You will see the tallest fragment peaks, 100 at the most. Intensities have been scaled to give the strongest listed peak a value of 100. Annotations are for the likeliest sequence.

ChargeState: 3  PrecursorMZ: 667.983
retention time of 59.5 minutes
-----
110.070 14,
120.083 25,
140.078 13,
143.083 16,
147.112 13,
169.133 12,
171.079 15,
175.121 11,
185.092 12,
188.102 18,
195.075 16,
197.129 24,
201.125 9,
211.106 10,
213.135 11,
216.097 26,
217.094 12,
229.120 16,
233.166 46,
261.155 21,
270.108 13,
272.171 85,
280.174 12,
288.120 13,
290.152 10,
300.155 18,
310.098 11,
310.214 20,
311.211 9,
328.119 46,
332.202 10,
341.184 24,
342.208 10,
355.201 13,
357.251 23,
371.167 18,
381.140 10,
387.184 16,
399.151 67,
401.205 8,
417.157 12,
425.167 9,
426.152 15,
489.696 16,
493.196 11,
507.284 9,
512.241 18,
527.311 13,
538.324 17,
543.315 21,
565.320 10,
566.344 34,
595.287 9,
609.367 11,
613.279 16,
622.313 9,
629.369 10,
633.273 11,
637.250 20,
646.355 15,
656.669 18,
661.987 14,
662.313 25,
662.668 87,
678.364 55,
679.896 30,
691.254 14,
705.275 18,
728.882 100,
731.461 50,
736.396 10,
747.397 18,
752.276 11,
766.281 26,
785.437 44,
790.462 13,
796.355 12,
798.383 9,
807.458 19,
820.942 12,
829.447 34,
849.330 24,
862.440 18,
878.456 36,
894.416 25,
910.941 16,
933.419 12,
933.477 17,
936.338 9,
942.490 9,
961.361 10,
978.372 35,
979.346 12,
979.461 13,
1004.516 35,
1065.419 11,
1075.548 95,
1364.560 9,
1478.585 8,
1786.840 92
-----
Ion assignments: -
Sequences that fit: unassigned

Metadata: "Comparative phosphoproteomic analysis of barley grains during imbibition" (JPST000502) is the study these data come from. Sample details: organism: Hordeum vulgare; strain: Golden Promise; material: embryo; extract: phosphopeptide enrichment (HAMMOC, titania). Protease: trypsin. Instrument: TripleTOF 5600.